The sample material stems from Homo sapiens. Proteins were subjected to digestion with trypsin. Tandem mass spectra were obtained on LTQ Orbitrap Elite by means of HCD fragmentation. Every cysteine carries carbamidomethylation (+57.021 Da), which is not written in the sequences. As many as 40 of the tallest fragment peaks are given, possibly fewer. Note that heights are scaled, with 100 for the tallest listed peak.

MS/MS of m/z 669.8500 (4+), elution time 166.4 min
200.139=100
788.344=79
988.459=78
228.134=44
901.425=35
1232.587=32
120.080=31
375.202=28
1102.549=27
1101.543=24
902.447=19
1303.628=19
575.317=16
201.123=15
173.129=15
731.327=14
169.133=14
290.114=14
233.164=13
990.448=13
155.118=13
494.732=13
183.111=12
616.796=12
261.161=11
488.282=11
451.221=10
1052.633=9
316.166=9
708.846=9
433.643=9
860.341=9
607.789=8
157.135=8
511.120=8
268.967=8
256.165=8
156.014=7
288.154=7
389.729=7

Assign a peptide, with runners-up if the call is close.
NIFISPVSISMALAMLSLGTCGHTR (prob. 99%)

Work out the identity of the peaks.
120.080 [imm(F)], 173.129 [internal-IS-CO], 183.111 [internal-IS-H2O], 200.139 [a2], 201.123 [internal-IS], 228.134 [b2], 233.164 [internal-IF-CO], 256.165 [internal-ALA], 261.161 [internal-IF], 288.154 [internal-SIS], 290.114 [internal-SMA], 316.166 [internal-MAL], 375.202 [b3], 451.221 [y8++], 488.282 [b4], 494.732 [y9++], 575.317 [b5], 607.789 [y11-H2O++], 616.796 [y11++], 708.846 [y13++], 731.327 [y6], 788.344 [y7], 901.425 [y8], 988.459 [y9], 1101.543 [y10], 1102.549 [y10 13C], 1232.587 [y11], 1303.628 [y12]

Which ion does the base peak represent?
Ion: a2. m/z: 200.139. Corresponds to the first 2 residues (NI), charge 1+, minus CO.